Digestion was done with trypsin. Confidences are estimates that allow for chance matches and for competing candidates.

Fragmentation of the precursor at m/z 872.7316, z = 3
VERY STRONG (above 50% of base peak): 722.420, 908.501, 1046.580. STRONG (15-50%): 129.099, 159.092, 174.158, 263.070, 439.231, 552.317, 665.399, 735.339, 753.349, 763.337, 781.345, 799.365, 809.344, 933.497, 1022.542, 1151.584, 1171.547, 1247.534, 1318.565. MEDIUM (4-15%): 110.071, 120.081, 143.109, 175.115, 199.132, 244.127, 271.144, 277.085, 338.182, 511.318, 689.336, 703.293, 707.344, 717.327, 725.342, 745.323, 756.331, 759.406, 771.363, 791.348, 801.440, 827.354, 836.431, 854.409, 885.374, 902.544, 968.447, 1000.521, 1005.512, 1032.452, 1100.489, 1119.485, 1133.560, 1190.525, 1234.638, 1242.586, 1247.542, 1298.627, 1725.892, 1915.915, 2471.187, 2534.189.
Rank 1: M[+15.9949]DSVAVHEFSAGAM[+15.9949]ENWGLITYR (confidence 99%)
Chemical formula: C114H170N30O37S2 | Mass error: -2.1 ppm | Bonds covered: 16 of 22 | Measured neutral mass: 2615.173 Da | Order not fixed by the main ion series: M1-D2, S3-H7, Y22-R23
Interpreted peaks:
ion	m/z
H immonium	110.071
F immonium	120.081
W immonium	159.092
b2	263.070
int. M[+15.9949]E	277.085
y2	338.182
y3	439.231
y4	552.317
y5	665.399
y6	722.420
b7	756.331
b8	885.374
y7	908.501
b9-CH4SO	968.447
y8-NH3	1005.512
y8	1022.542
b9	1032.452
b10	1119.485
y9-H2O	1133.560
y9	1151.584
b11	1190.525
b12	1247.534
y10	1298.627
b13	1318.565